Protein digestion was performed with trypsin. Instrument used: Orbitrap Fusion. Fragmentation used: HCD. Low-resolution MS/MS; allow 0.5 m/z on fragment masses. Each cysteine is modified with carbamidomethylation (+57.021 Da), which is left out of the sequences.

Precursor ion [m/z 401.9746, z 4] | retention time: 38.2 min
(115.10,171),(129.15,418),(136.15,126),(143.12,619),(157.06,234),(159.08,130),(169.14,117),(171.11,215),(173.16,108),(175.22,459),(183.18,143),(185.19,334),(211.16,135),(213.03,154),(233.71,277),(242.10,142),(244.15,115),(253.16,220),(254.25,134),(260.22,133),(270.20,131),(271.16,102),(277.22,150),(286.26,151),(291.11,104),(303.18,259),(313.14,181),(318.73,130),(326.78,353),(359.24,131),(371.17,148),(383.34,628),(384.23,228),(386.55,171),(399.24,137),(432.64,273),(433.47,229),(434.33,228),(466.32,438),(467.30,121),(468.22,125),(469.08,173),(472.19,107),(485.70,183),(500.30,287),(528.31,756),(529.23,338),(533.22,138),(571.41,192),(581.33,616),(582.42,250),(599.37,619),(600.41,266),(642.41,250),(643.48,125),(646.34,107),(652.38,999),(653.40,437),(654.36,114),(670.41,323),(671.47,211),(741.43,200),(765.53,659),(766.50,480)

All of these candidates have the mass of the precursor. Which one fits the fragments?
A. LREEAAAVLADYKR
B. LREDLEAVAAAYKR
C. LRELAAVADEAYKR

A, LREEAAAVLADYKR. Ion types: b and y; matched: 19 for A, 8 for B and 7 for C.

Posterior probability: 0.99
Peak identities:
136.15: immonium Y
175.22: y1
233.71: y3^2+
253.16: b2-NH3
270.20: b2
286.26: y2-NH3
303.18: y2
383.34: y6^2+
399.24: b3
466.32: y3
467.30: y3 isotope
468.22: y8^2+ or b9-H2O^2+
500.30: a4
528.31: b4
529.23: b4 isotope
581.33: y4
582.42: y4 isotope
599.37: b5
600.41: b5 isotope
642.41: a6
652.38: y5
653.40: y5 isotope
670.41: b6
741.43: b7
765.53: y6